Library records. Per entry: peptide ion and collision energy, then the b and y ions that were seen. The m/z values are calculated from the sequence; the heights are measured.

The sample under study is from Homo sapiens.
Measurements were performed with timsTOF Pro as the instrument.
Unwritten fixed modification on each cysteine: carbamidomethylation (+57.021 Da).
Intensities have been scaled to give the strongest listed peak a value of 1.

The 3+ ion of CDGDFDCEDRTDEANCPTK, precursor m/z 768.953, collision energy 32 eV
276.0649,0.615 (b2)
333.0863,0.338 (b3)
345.2133,1.000 (y3)
448.1133,0.467 (b4)
619.2868,0.374 (y5)
690.3239,0.431 (y6)
710.2086,0.502 (b6)
718.3095,0.472 (y12^2)
798.3249,0.472 (y13^2)
819.3665,0.144 (y7)
855.8383,0.282 (y14^2)
929.3726,0.569 (y15^2)
934.3935,0.287 (y8)
986.8860,0.379 (y16^2)
1015.3967,0.251 (y17^2)
1035.4412,0.390 (y9)
1072.9102,0.497 (y18^2)

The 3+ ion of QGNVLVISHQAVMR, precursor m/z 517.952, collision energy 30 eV
306.1594,0.866 (y2)
405.2278,0.441 (y3)
471.2529,0.598 (y8^2)
476.2650,0.397 (y4)
512.2827,1.000 (b5)
520.7871,0.425 (y9^2)
577.3292,0.765 (y10^2)
604.3235,0.709 (y5)
741.3824,0.654 (y6)
828.4145,0.531 (y7)
941.4985,0.581 (y8)
1153.6510,0.145 (y10)

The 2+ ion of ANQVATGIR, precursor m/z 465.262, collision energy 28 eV
314.1459,0.394 (b3)
345.2245,0.347 (y3)
446.2722,0.241 (y4)
517.3093,1.000 (y5)
616.3777,0.730 (y6)
744.4363,0.330 (y7)
858.4792,0.209 (y8)

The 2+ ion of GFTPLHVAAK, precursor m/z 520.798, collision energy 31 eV
289.1870,0.292 (y3)
306.1448,0.497 (b3)
388.2554,0.441 (y4)
525.3143,1.000 (y5)
638.3984,0.426 (y6)
735.4512,0.446 (y7)
752.4090,0.349 (b7)
823.4461,0.328 (b8)
836.4988,0.436 (y8)

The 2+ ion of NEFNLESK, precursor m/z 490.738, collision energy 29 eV
234.1448,0.174 (y2)
244.0928,0.113 (b2)
363.1874,0.228 (y3)
391.1612,0.123 (b3)
476.2715,0.185 (y4)
505.2041,0.095 (b4)
590.3144,0.874 (y5)
618.2882,0.069 (b5)
737.3828,1.000 (y6)
747.3308,0.101 (b6)
866.4254,0.237 (y7)

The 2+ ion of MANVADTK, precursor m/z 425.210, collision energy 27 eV
317.1278,1.000 (b3)
416.1962,0.834 (b4)
434.2245,0.677 (y4)
533.2930,0.511 (y5)
647.3359,0.278 (y6)
718.3730,0.609 (y7)

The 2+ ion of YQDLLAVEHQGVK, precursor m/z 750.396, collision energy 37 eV
303.2027,0.638 (y3)
407.1561,0.537 (b3)
431.2613,0.523 (y4)
568.3202,0.604 (y5)
697.3628,0.517 (y6)
704.3614,0.557 (b6)
796.4312,0.416 (y7)
867.4683,1.000 (y8)
980.5524,0.658 (y9)
1093.6365,0.356 (y10)
1208.6633,0.208 (y11)